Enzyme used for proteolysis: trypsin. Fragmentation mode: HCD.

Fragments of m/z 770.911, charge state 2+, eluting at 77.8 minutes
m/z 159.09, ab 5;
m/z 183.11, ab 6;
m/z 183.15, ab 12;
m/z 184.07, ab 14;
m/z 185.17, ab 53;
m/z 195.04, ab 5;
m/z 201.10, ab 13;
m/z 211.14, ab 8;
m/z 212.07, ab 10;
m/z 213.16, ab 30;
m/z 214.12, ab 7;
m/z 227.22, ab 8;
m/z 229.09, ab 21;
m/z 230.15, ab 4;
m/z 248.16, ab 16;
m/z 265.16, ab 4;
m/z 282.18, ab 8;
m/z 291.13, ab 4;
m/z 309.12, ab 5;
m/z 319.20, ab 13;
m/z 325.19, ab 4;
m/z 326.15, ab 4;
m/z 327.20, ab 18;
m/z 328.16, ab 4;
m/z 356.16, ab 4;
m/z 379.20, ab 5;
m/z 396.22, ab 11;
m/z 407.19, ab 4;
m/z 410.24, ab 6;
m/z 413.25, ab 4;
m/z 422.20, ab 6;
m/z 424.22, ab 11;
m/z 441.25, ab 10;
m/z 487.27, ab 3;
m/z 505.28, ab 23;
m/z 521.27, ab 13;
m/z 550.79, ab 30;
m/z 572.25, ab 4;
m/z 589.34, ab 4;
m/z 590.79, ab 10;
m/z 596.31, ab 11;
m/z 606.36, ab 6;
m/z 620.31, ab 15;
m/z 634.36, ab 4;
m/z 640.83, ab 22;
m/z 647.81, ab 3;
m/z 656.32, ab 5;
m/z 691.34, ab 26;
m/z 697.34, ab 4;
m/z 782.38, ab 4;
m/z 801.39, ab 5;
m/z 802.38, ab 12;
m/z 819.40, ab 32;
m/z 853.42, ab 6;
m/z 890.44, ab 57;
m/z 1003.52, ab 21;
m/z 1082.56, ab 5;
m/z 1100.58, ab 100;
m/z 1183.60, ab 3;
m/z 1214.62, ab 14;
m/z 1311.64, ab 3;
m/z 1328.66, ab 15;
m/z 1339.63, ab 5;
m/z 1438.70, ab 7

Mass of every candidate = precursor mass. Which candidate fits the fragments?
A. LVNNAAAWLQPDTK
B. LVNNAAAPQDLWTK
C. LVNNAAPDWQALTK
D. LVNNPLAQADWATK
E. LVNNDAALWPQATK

(D)
Matches (b and y ions) = 8 for A, 8 for B, 8 for C, 15 for D and 9 for E.

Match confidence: confident, 99%
Interpreted peaks:
m/z 159.09: immonium W
m/z 183.15: int PL-CO
m/z 185.17: a2+
m/z 201.10: int NN-CO
m/z 211.14: int PL
m/z 213.16: b2+
m/z 214.12: int VN
m/z 229.09: int NN
m/z 230.15: y2-H2O+
m/z 248.16: y2+
m/z 282.18: int PLA
m/z 319.20: y3+
m/z 325.19: int NPL
m/z 326.15: int NNP
m/z 327.20: b3+
m/z 328.16: int VNN
m/z 396.22: int NPLA
m/z 410.24: int PLAQ
m/z 413.25: a4+
m/z 424.22: b4-NH3+
m/z 441.25: b4+
m/z 487.27: y4-H2O+
m/z 505.28: y4+
m/z 521.27: b5-NH3+
m/z 550.79: y10++
m/z 596.31: int PLAQAD
m/z 620.31: y5+
m/z 634.36: b6-NH3+
m/z 656.32: y12-NH3++
m/z 691.34: y6+
m/z 801.39: y7-H2O+
m/z 802.38: y7-NH3+
m/z 819.40: y7+
m/z 890.44: y8+
m/z 1003.52: y9+
m/z 1082.56: y10-H2O+
m/z 1100.58: y10+
m/z 1214.62: y11+
m/z 1311.64: y12-NH3+
m/z 1328.66: y12+